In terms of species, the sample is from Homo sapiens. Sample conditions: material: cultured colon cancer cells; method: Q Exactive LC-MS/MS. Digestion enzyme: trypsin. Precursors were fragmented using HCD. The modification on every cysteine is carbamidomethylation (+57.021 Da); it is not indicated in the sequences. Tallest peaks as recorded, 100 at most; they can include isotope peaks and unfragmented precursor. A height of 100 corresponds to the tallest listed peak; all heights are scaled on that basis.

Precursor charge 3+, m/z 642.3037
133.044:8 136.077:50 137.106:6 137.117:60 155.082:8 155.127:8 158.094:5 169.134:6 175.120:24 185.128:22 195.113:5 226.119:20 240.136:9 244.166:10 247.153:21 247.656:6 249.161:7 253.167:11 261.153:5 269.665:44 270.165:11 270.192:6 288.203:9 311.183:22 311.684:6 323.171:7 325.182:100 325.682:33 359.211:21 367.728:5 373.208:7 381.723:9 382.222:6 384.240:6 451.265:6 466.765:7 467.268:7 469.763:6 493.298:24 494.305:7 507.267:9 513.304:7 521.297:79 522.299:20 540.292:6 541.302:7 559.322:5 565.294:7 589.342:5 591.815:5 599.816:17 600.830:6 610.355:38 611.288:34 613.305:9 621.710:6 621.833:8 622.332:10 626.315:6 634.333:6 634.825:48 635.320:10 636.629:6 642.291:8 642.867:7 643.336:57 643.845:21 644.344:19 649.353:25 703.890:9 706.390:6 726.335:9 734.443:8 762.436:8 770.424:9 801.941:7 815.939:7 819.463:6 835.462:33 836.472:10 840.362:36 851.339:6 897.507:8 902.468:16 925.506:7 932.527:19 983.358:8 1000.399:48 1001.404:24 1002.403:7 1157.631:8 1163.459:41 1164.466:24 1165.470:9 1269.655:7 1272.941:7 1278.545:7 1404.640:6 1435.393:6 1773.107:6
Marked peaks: y1 +R at 175.12 | y2 +L at 288.20 | y3 +Y at 451.27 | y4 +C at 611.29 | y5 +D at 726.34 | y6 +N at 840.36 | y7 +C at 1000.40 | y8 +Y at 1163.46 | b2 +IR at 270.19 | b3 +N at 384.24 | b4 +H at 521.30 | b4²⁺ at 261.15 | b5 +Q at 649.35 | b5²⁺ at 325.18 | b6 +L at 762.44 | b6²⁺ at 381.72 | b7 +Y at 925.51 | y1-NH3 at 158.09 | y7-NH3 at 983.36 | b2-NH3 at 253.17 | b6-NH3²⁺ at 373.21 | a4 at 493.30 | a6 at 734.44 | a7 at 897.51 | precursor-NH3³⁺ at 636.63 | immonium C(cam) at 133.04 | immonium Y at 136.08 | b5²⁺ 13C at 325.68 | b6²⁺ 13C at 382.22 | a4 13C at 494.31 | b4 13C at 522.30 | y7 13C at 1001.40 | y7 13C2 at 1002.40 | y8 13C at 1164.47 | y8 13C2 at 1165.47
Leading candidate: IRNHQLYCNDCYLR
How sure: 99%
Modified residues: only the fixed ones | Calculated monoisotopic mass: 1923.8832 Da | Precursor mass error: +3.1 ppm | Cleavages seen: 12 of 13 | Measured neutral mass: 1923.889 Da | Stretches of unproven order: I1-R2